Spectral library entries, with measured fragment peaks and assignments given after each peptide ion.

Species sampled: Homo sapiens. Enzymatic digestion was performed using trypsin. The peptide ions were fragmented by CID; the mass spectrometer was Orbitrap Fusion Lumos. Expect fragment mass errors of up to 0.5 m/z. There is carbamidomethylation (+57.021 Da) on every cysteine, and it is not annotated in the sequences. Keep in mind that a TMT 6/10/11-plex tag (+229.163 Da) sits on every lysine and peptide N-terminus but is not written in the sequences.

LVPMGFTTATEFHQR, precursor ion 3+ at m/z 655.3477
303.16 94 y2
376.35 138
409.21 68 y6++
429.33 142
435.68 80
437.85 125
440.20 178 y3
441.65 90
442.38 247 b2
477.29 258
479.45 168 b7-H2O++
480.43 199
483.55 103
488.34 174 b7++
495.24 162 y8++
513.27 120
515.80 179
516.55 72
520.84 461
526.86 310
529.74 442
530.39 68
535.44 75
545.71 128 y9++
557.31 245
562.32 743
563.56 71
565.31 294
572.39 151
573.39 76
577.53 62
579.75 211
587.33 446 y4
588.35 63 y4 iso1
597.90 80
600.73 386
601.55 71
602.40 999
603.35 183
611.07 80
611.92 991
615.73 140
619.43 98 y10++
624.93 92 b10++
631.12 101
632.05 115
634.63 163
636.53 192
637.39 178
638.52 77
639.74 62
641.01 68
643.46 753
646.35 180
649.34 142
665.72 90
666.56 71
667.34 110
670.45 298 b4
673.12 412
674.44 399
680.30 141
702.40 70
705.46 118
710.18 150
716.38 288 y5
717.41 127 y5 iso1
722.40 88
727.48 573 b5
728.37 84 b5 iso1
730.96 312
738.61 318
762.15 67 y13++
774.24 75
783.34 62
788.31 91
789.38 65
795.00 82
802.51 155
817.41 669 y6
818.50 79 y6 iso1
822.33 83
830.65 425
831.58 162
839.52 73
859.62 134
874.52 401 b6
875.56 84 b6 iso1
888.41 314 y7
895.51 153 b14++
901.54 220
953.57 71
971.45 67 y8-H2O
975.60 194 b7
989.50 284 y8
990.48 63 y8 iso1
1009.33 99
1052.58 135
1090.53 100 y9
1123.64 88
Est. probability: 0.99